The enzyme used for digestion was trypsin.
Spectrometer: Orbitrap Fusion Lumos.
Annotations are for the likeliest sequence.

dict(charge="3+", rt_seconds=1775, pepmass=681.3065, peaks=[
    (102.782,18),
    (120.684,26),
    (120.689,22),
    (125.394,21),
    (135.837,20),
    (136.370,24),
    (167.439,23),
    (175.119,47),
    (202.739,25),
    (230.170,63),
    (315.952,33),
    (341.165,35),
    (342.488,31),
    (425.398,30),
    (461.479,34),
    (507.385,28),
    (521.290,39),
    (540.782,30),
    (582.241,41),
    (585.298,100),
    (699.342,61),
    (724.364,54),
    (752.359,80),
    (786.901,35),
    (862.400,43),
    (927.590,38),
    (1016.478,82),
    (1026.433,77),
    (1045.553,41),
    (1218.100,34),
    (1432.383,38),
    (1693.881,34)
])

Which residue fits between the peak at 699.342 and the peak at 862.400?
Here the gap is 163.058, a match for tyrosine (Y) with its residue mass of 163.063.

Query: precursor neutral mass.
2040.898 Da, which is the difference m/z − 1.00728 multiplied by 3.

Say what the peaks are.
y5: 585.298
y9: 1016.478
b4: 752.359
b6: 1026.433
cleaved tag: 230.170
y6: 699.342
a4: 724.364
y1: 175.119
y7: 862.400
b2: 521.290

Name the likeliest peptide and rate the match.
(+229.16)-YQC(+57.02)AC(+57.02)NPGYNPTPDR
Chance of being right: 99%